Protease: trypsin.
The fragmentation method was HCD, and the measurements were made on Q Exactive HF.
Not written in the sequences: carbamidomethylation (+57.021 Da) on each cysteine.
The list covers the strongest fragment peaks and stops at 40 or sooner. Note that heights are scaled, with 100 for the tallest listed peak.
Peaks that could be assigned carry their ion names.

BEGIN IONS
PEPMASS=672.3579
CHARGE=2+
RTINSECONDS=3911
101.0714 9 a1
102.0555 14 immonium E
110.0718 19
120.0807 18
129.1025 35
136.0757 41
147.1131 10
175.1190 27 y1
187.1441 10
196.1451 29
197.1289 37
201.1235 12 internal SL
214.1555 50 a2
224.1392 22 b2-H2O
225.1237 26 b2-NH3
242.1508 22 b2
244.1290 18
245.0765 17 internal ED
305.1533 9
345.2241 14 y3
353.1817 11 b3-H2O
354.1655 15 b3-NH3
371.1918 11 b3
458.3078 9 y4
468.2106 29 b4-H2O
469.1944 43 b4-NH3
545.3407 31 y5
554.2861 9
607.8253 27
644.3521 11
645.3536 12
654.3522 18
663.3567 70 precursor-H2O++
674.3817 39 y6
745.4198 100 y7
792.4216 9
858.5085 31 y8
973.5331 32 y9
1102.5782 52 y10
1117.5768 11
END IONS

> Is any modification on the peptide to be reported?
No, none.

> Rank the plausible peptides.
QLEDIAESLGLR, good

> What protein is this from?
Glutamate synthase [NADH] (VDGE_06784, A0A444S7W0), residues 146 to 157; the same sequence is also encoded elsewhere (other genes: 1).